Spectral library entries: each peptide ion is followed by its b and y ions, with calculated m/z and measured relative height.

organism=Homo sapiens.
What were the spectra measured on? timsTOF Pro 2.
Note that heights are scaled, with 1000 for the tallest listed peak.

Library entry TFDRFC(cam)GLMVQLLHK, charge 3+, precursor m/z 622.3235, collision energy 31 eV
• mz:284.172, h:674, ann:y2
• mz:369.237, h:463, ann:y6^2+
• mz:397.256, h:484, ann:y3
• mz:434.757, h:379, ann:y7^2+
• mz:442.690, h:484, ann:b7^2+
• mz:510.340, h:674, ann:y4
• mz:520.251, h:126, ann:b4
• mz:564.752, h:495, ann:b9^2+
• mz:638.398, h:1000, ann:y5
• mz:734.857, h:442, ann:b12^2+
• mz:737.467, h:653, ann:y6
• mz:808.924, h:474, ann:y13^2+
• mz:868.507, h:558, ann:y7
• mz:884.372, h:116, ann:b7
• mz:981.591, h:379, ann:y8
• mz:997.456, h:379, ann:b8
• mz:1128.496, h:211, ann:b9
• mz:1227.565, h:274, ann:b10

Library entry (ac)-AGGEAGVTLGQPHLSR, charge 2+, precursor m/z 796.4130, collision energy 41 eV
• mz:228.098, h:118, ann:b3
• mz:262.151, h:180, ann:y2
• mz:357.140, h:612, ann:b4
• mz:375.235, h:147, ann:y3
• mz:428.178, h:699, ann:b5
• mz:485.199, h:1000, ann:b6
• mz:512.294, h:91, ann:y4
• mz:584.267, h:245, ann:b7
• mz:609.347, h:759, ann:y5
• mz:685.315, h:136, ann:b8
• mz:737.405, h:180, ann:y6
• mz:794.427, h:528, ann:y7
• mz:798.399, h:174, ann:b9
• mz:855.421, h:85, ann:b10
• mz:907.511, h:254, ann:y8
• mz:1008.559, h:379, ann:y9
• mz:1107.627, h:118, ann:y10
• mz:1164.648, h:263, ann:y11
• mz:1217.591, h:114, ann:b13
• mz:1235.686, h:172, ann:y12
• mz:1330.675, h:71, ann:b14
• mz:1364.728, h:25, ann:y13
• mz:1421.750, h:49, ann:y14
• mz:1478.771, h:51, ann:y15

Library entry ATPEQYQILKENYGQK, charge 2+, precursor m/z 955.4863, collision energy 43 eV
• mz:332.193, h:689, ann:y3
• mz:495.256, h:431, ann:y4
• mz:609.299, h:396, ann:y5
• mz:738.342, h:1000, ann:y6
• mz:866.437, h:172, ann:y7
• mz:979.521, h:431, ann:y8
• mz:1044.536, h:172, ann:b9
• mz:1220.663, h:776, ann:y10
• mz:1301.674, h:190, ann:b11
• mz:1415.717, h:569, ann:b12
• mz:1511.785, h:172, ann:y12

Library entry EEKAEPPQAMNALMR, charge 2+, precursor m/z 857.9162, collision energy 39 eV
• mz:387.187, h:172, ann:b3
• mz:458.225, h:431, ann:b4
• mz:587.267, h:793, ann:b5
• mz:735.364, h:207, ann:y6
• mz:1128.565, h:1000, ann:y10
• mz:1257.608, h:224, ann:y11

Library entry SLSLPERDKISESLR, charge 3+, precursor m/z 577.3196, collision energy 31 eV
• mz:375.235, h:752, ann:y3
• mz:401.239, h:155, ann:b4
• mz:552.312, h:103, ann:y9^2+
• mz:591.310, h:206, ann:y5
• mz:616.833, h:268, ann:y10^2+
• mz:665.360, h:1000, ann:y11^2+
• mz:704.394, h:299, ann:y6
• mz:721.902, h:268, ann:y12^2+
• mz:765.418, h:412, ann:y13^2+
• mz:898.463, h:103, ann:b8
• mz:947.516, h:361, ann:y8
• mz:1139.642, h:289, ann:b10

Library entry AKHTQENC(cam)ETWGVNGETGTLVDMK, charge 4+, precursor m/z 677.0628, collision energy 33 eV
• mz:278.153, h:123, ann:y2
• mz:382.205, h:415, ann:y7^2+
• mz:393.180, h:509, ann:y3
• mz:432.728, h:708, ann:y8^2+
• mz:438.246, h:292, ann:b4
• mz:485.214, h:330, ann:b8^2+
• mz:492.249, h:849, ann:y4
• mz:600.259, h:1000, ann:b10^2+
• mz:605.333, h:368, ann:y5
• mz:693.299, h:189, ann:b11^2+
• mz:695.347, h:264, ann:b6
• mz:706.380, h:472, ann:y6
• mz:721.810, h:453, ann:b12^2+
• mz:763.402, h:604, ann:y7
• mz:771.344, h:236, ann:b13^2+
• mz:809.390, h:396, ann:b7
• mz:856.876, h:387, ann:b15^2+
• mz:864.450, h:736, ann:y8
• mz:993.492, h:443, ann:y9
• mz:1050.514, h:472, ann:y10
• mz:1098.463, h:217, ann:b9
• mz:1107.498, h:208, ann:b20^2+
• mz:1199.511, h:198, ann:b10
• mz:1385.590, h:123, ann:b11
• mz:1442.612, h:745, ann:b12
• mz:1541.680, h:113, ann:b13

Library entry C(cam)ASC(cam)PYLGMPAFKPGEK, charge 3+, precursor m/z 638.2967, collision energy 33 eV
• mz:319.107, h:1000, ann:b3
• mz:333.177, h:557, ann:y3
• mz:430.230, h:649, ann:y4
• mz:437.245, h:804, ann:y8^2+
• mz:479.138, h:278, ann:b4
• mz:531.276, h:443, ann:y10^2+
• mz:558.325, h:402, ann:y5
• mz:576.190, h:237, ann:b5
• mz:705.393, h:103, ann:y6
• mz:739.254, h:485, ann:b6
• mz:776.430, h:412, ann:y7
• mz:873.483, h:577, ann:y8
• mz:909.359, h:289, ann:b8
• mz:1061.545, h:402, ann:y10
• mz:1174.629, h:113, ann:y11
• mz:1434.745, h:237, ann:y13

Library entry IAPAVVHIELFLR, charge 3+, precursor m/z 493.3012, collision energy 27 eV
• mz:282.181, h:1000, ann:b3
• mz:548.355, h:98, ann:y4
• mz:677.398, h:382, ann:y5
• mz:790.482, h:422, ann:y6
• mz:927.541, h:147, ann:y7
• mz:1026.609, h:255, ann:y8

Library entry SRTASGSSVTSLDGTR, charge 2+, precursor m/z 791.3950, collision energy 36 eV
• mz:333.188, h:700, ann:y3
• mz:749.379, h:1000, ann:y7
• mz:1022.511, h:450, ann:y10
• mz:1134.575, h:383, ann:b12
• mz:1249.602, h:817, ann:b13

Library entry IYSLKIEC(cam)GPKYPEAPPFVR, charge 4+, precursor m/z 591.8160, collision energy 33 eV
• mz:277.155, h:211, ann:b2
• mz:421.256, h:113, ann:y3
• mz:518.309, h:1000, ann:y4
• mz:581.302, h:206, ann:b10^2+
• mz:605.366, h:245, ann:b5
• mz:615.361, h:314, ann:y5
• mz:686.398, h:177, ann:y6
• mz:718.450, h:289, ann:b6
• mz:759.382, h:191, ann:y13^2+
• mz:815.441, h:103, ann:y7
• mz:847.492, h:211, ann:b7
• mz:875.448, h:323, ann:b15^2+
• mz:912.494, h:250, ann:y8
• mz:1046.035, h:162, ann:b18^2+
• mz:1075.557, h:54, ann:y9
• mz:1289.692, h:216, ann:b11

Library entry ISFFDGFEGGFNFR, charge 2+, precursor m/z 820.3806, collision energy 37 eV
• mz:436.230, h:729, ann:y3
• mz:583.299, h:610, ann:y4
• mz:610.287, h:831, ann:b5
• mz:697.342, h:678, ann:y6
• mz:826.384, h:1000, ann:y7
• mz:1030.474, h:915, ann:y9
• mz:1145.501, h:186, ann:y10
• mz:1292.569, h:203, ann:y11
• mz:1465.642, h:458, ann:b13